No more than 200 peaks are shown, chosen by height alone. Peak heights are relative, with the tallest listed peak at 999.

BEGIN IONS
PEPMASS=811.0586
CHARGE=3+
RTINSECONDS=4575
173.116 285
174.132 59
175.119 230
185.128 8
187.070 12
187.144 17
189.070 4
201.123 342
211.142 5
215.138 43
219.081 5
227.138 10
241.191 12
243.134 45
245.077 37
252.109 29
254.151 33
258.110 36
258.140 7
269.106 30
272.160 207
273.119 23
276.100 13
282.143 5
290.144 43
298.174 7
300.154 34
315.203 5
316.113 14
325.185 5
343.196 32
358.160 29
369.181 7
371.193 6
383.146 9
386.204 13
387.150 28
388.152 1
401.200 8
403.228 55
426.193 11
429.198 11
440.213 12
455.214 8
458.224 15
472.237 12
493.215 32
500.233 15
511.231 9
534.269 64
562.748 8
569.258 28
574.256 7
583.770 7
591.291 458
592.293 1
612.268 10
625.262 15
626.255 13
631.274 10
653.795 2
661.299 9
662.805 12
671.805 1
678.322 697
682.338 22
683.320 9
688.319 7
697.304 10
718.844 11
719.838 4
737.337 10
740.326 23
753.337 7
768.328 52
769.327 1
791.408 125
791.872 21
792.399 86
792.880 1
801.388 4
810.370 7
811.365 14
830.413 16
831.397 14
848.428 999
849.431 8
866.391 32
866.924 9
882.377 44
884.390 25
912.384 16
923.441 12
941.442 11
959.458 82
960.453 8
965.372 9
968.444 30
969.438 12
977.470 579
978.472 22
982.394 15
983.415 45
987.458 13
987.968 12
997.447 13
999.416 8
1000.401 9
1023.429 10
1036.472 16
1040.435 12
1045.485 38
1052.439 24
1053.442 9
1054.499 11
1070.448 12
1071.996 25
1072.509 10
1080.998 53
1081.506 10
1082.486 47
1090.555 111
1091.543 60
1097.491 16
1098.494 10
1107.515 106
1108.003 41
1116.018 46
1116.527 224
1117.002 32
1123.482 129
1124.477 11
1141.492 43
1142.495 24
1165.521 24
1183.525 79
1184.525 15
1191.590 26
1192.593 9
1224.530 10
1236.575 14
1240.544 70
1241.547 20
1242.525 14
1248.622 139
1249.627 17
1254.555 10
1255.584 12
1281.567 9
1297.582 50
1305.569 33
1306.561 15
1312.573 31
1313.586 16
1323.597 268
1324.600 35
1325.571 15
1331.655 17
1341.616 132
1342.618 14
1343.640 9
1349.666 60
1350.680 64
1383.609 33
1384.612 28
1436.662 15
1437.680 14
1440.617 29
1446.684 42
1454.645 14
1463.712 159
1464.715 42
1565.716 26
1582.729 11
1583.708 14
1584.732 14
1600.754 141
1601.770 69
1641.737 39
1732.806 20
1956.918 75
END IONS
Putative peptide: SIAADELMHNTGTLEGLSGMLDR
Confidence in the match: 99%
Molecular formula: C100H167N29O37S2 | Calculated mass: 2430.1519 Da | Explained intensity: 75% | Species: Sordaria macrospora | Observed mass: 2430.154 Da | Residues the ladder does not order: S1-I2, E6-M8
Fragment ions: y1 (175.119), int. IA (185.128), int. AD (187.070), int. TL-CO (187.144), int. GM (189.070), b2 (201.123), int. TL (215.138), int. EL (243.134), int. DE (245.077), int. HN (252.109), b3-H2O (254.151), int. AAD (258.110), int. MH (269.106), b3 (272.160), y2-NH3 (273.119), int. SGM (276.100), int. LEG-H2O (282.143), y2 (290.144), int. LEG (300.154), a4 (315.203), int. ADE (316.113), b4-H2O (325.185), b4 (343.196), int. DEL (358.160), int. IAAD (371.193), int. MHN (383.146), y3-NH3 (386.204), int. AADE (387.150), int. AADE isotope (388.152), int. GTLE (401.200), y3 (403.228), int. ADEL (429.198), b5-H2O (440.213), b5 (458.224), int. ELMH (511.231), y4 (534.269), b6-H2O (569.258), y5-NH3 (574.256), y5 (591.291), y5 isotope (592.293), b12-NH3++ (612.268), y6-NH3 (661.299), y6 (678.322), b7-H2O (682.338), b14-H2O++ (718.844), y7 (791.408), y15-H2O++ (791.872), y8-H2O (830.413), b8 (831.397), y8 (848.428), y8 isotope (849.431), y9-H2O (959.458), y9-H2O isotope (960.453), b9 (968.444), y9 (977.470), y9 isotope (978.472), y18++ (987.458), y18++ isotope (987.968), y19-NH3++ (1036.472), a10 (1054.499), y20-NH3++ (1071.996), b10 (1082.486), y10 (1090.555), y21-NH3++ (1107.515), y21++ (1116.018), b11-H2O (1165.521), b11 (1183.525), b11 isotope (1184.525), y11 (1191.590), y11 isotope (1192.593), b12 (1240.544), b12 isotope (1241.547), y12 (1248.622), y12 isotope (1249.627), b13-H2O (1323.597), b13-H2O isotope (1324.600), y13-H2O (1331.655), b13 (1341.616), b13 isotope (1342.618), y13 (1349.666), y13 isotope (1350.680), b14-H2O (1436.662), y14-NH3 (1446.684), y14 (1463.712), y14 isotope (1464.715), b15-H2O (1565.716), y15 (1600.754), y15 isotope (1601.770), y18-NH3 (1956.918)

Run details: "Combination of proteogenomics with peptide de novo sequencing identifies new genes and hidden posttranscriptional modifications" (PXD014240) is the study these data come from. The sample is from Sordaria macrospora. Experimental condition: strain: R19027 (wild type); genotype: wild type; genome: PRJNA391581; material: mycelium; time: 7 days; medium: BMM liquid medium; method: trypsin digestion, pH 8. Digestion: trypsin.